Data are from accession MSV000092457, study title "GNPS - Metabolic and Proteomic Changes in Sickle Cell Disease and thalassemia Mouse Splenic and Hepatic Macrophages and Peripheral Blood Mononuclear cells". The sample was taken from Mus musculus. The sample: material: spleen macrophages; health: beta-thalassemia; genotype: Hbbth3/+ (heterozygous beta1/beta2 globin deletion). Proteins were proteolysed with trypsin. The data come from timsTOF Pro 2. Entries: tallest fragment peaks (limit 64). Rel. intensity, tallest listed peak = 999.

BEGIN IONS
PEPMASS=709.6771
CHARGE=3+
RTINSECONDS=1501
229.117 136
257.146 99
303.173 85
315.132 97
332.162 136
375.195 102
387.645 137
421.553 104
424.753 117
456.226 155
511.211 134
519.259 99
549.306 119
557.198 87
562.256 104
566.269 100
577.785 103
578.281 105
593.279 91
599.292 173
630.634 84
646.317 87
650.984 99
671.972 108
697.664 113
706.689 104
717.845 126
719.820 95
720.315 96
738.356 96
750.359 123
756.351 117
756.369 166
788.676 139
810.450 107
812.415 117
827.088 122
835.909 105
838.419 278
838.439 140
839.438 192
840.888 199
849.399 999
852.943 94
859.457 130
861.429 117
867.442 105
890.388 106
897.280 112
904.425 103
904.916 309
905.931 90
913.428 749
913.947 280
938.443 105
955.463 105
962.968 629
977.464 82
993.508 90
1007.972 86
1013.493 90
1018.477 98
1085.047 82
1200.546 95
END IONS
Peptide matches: {"TTVQWEEVC[+57.0215]RPWVSGHR": 0.99}
Modified residues: carbamidomethylation on C9
Formula: C93H139N29O27S
Calculated mass: 2126.0116 Da
Precursor mass error: -1.0 ppm
Share of listed intensity explained: 42%
Peptide ends: one end was not made by the enzyme
Order not fixed by the main ion series: E6-V8, C9-R10, P11-V13, S14-R17
Assigned peaks: y4 at 456.226, y7 at 838.439, y9(2+) at 577.785, y12(2+) at 756.369, y13(2+) at 849.399, y14(2+) at 913.428, y15(2+) at 962.968, y16(2+) at 1013.493, y13-NH3(2+) at 840.888, y14-H2O(2+) at 904.425, y14-NH3(2+) at 904.916, b5-NH3 at 599.292, b8-H2O at 955.463, int EV at 229.117